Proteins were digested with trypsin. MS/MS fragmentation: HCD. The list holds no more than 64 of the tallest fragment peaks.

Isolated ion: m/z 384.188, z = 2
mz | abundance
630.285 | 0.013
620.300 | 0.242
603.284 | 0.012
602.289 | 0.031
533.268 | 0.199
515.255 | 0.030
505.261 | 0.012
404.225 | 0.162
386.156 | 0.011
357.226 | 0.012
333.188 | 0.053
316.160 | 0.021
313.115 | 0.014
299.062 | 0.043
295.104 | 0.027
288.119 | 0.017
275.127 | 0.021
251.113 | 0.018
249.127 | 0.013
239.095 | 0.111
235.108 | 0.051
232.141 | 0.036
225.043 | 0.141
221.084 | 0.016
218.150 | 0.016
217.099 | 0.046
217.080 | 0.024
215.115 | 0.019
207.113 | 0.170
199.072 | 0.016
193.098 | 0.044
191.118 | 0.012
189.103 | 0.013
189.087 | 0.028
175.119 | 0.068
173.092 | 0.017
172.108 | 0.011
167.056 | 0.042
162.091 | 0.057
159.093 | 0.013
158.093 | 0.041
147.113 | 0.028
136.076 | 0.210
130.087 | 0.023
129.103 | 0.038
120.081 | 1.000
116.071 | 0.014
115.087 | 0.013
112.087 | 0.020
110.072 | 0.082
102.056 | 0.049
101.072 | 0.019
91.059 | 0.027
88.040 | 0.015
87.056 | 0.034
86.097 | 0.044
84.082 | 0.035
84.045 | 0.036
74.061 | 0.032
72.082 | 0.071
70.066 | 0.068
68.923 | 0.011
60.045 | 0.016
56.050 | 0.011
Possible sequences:
* FSEATGR - confident, 99%
PTMs: none
Molecular formula: C32H50N10O12
Explained intensity: 61%
Neutral mass: 766.361 Da
Residues the ladder does not order: none
Peak labels: 175.119 = y1; 232.141 = y2; 333.188 = y3; 404.225 = y4; 533.268 = y5; 620.300 = y6; 235.108 = b2; 158.093 = y1-NH3; 215.115 = y2-NH3; 316.160 = y3-NH3; 515.255 = y5-H2O; 602.289 = y6-H2O; 217.099 = b2-H2O; 207.113 = a2; 173.092 = internal AT; 288.119 = internal SEA; 60.045 = immonium S; 74.061 = immonium T; 84.045 = immonium E-H2O; 102.056 = immonium E; 112.087 = immonium R-NH3; 120.081 = immonium F